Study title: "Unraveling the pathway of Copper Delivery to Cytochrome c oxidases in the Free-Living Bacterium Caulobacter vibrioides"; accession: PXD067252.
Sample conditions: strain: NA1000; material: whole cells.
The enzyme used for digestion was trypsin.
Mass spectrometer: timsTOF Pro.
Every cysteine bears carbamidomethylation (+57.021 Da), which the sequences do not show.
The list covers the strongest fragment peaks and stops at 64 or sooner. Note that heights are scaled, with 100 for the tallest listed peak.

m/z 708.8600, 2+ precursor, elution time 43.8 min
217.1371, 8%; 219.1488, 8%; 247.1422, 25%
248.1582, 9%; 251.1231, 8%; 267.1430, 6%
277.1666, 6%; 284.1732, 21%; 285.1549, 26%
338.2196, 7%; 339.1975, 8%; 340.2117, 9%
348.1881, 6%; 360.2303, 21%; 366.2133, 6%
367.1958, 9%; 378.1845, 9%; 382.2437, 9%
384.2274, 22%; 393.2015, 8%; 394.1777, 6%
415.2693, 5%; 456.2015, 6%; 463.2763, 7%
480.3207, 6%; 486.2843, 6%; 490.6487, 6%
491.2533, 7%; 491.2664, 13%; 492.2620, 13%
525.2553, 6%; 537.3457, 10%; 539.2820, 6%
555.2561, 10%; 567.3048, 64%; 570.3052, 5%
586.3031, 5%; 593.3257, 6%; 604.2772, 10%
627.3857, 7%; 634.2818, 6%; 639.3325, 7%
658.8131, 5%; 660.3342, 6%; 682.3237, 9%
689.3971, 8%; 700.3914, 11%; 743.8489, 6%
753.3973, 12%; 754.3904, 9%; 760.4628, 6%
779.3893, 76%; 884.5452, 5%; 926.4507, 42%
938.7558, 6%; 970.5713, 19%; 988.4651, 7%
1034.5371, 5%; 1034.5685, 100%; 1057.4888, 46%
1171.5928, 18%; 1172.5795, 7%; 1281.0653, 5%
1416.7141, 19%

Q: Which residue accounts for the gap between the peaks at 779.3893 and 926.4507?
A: A difference of 147.0614 is observed; it matches phenylalanine (F), residue mass 147.0684.

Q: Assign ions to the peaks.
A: 284.1732 (y2+) | 567.3048 (y4+) | 682.3237 (y5+) | 779.3893 (y6+) | 926.4507 (y7+) | 1057.4888 (y8+) | 247.1422 (b2+) | 360.2303 (b3+) | 491.2664 (b4+) | 267.1430 (y2-NH3+) | 219.1488 (a2+) | 463.2763 (a4+) | 1416.7141 (precursor+)

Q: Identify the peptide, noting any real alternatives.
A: VFIMFPDPWHK
Estimated confidence: secure
Probable co-eluting peptide: QVGVPALVVFM[+15.9949]NK, 2+, precursor 709.40. Ions: 285.1549 (b3+) | 555.2561 (y4+) | 753.3973 (y6+) | 1034.5685 (y9+)